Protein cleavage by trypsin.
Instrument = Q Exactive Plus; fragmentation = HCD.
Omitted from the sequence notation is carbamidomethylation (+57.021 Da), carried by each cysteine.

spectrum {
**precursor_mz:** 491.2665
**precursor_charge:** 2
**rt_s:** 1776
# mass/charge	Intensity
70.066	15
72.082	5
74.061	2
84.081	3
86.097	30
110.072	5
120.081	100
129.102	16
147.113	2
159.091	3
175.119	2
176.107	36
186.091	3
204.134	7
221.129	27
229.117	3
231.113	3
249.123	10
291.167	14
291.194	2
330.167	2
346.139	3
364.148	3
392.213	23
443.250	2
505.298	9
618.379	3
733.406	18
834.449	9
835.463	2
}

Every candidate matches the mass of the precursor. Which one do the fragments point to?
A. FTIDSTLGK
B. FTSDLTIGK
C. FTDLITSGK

C, namely FTDLITSGK. b and y ions matched: 6 for A, 5 for B and 10 for C.

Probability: 0.99
What each peak is:
74.06	immonium T
84.08	immonium K-NH3
86.10	immonium L/I
120.08	immonium F
129.10	y1-H2O
147.11	y1
204.13	y2
221.13	a2
229.12	int DL
231.11	b2-H2O
249.12	b2
291.17	y3
330.17	int TDL
346.14	b3-H2O
364.15	b3
392.21	y4
443.25	int TDLI
505.30	y5
618.38	y6
733.41	y7
834.45	y8